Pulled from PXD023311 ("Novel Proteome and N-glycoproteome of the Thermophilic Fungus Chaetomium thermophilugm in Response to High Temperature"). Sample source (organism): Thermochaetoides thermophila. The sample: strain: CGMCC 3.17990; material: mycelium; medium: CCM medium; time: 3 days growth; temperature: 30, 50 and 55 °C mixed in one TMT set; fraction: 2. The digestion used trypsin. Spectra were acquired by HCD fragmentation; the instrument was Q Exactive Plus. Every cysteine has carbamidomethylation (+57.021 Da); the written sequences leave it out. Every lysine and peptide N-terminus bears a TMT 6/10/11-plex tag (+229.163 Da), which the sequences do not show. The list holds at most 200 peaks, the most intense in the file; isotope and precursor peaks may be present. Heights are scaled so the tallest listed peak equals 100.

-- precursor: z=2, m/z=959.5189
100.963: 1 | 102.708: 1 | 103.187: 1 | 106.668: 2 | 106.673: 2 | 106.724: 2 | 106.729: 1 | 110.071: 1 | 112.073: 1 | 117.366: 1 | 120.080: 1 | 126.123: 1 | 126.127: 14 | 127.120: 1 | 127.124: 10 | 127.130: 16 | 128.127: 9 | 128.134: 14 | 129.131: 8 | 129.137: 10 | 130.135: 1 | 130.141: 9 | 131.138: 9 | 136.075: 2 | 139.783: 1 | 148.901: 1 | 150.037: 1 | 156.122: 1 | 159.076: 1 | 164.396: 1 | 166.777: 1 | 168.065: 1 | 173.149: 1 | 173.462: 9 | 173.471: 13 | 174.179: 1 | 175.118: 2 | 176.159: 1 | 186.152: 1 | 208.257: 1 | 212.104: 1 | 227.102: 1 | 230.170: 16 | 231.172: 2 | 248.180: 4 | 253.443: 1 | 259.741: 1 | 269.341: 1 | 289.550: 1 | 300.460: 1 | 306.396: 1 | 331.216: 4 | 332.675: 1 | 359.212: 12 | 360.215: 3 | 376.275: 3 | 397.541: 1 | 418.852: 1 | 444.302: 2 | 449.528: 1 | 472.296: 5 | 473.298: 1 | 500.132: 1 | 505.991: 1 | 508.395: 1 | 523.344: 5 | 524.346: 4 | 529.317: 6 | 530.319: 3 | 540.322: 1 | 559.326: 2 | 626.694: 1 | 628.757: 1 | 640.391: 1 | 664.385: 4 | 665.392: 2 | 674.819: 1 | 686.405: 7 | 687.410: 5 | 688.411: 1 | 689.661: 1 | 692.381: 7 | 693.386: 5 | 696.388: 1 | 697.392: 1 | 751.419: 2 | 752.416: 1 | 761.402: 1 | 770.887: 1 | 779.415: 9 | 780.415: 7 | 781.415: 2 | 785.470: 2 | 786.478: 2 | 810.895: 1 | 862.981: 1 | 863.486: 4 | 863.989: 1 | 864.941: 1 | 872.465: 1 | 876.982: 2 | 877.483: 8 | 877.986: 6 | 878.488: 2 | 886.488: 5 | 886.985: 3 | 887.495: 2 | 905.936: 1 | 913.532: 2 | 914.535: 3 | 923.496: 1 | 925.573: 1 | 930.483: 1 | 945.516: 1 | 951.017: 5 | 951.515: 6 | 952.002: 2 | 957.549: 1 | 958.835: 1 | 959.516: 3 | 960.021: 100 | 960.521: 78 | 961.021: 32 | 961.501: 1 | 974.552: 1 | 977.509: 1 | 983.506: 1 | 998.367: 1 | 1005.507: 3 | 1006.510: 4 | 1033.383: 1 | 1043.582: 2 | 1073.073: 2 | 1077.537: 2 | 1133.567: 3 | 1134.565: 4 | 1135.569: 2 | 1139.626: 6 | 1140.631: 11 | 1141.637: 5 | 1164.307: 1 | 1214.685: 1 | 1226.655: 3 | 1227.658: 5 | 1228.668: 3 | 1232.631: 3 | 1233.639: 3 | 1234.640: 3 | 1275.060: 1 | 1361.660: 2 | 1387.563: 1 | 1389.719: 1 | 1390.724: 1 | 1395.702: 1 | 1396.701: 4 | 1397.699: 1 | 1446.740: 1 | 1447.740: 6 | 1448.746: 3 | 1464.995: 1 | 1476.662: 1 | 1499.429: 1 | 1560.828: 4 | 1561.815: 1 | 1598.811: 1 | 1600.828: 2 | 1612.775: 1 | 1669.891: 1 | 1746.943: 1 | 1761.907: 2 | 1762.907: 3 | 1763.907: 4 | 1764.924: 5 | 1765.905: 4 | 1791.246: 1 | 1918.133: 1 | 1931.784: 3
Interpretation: ELGYSPEQVYKF
Conf.: 99%
Formula: C85[13C]8H138N16[15N]2O25
Monoisotopic mass: 1917.0290 Da
Mass error: -3.0 ppm
Cleavages seen: 10 of 11
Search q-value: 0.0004
Residues whose order the peaks leave open: P6-E7
Fragment ions: 120.080 -> immonium F, 126.123 -> tag reporter, 126.127 -> tag reporter, 127.120 -> tag reporter, 127.124 -> tag reporter, 127.130 -> tag reporter, 128.127 -> tag reporter, 128.134 -> tag reporter, 129.131 -> tag reporter, 129.137 -> tag reporter, 130.135 -> tag reporter, 130.141 -> tag reporter, 131.138 -> tag reporter, 136.075 -> immonium Y, 230.170 -> tag ion, 231.172 -> tag ion isotope, 331.216 -> a1, 359.212 -> b1, 360.215 -> b1 isotope, 444.302 -> a2, 472.296 -> b2, 473.298 -> b2 isotope, 523.344 -> y2, 524.346 -> y2 isotope, 529.317 -> b3, 530.319 -> b3 isotope, 664.385 -> a4, 665.392 -> a4 isotope, 686.405 -> y3, 687.410 -> y3 isotope, 688.411 -> y3 2nd isotope, 692.381 -> b4, 693.386 -> b4 isotope, 751.419 -> a5, 752.416 -> a5 isotope, 761.402 -> b5-H2O, 779.415 -> b5, 780.415 -> b5 isotope, 781.415 -> b5 2nd isotope, 785.470 -> y4, 786.478 -> y4 isotope, 876.982 -> b11²⁺, 913.532 -> y5, 959.516 -> p²⁺, 974.552 -> internal-PEQVYK, 977.509 -> a7, 1005.507 -> b7, 1133.567 -> b8, 1139.626 -> y7, 1226.655 -> y8, 1232.631 -> b9, 1233.639 -> b9 isotope, 1234.640 -> b9 2nd isotope, 1389.719 -> y9, 1390.724 -> y9 isotope, 1395.702 -> b10, 1446.740 -> y10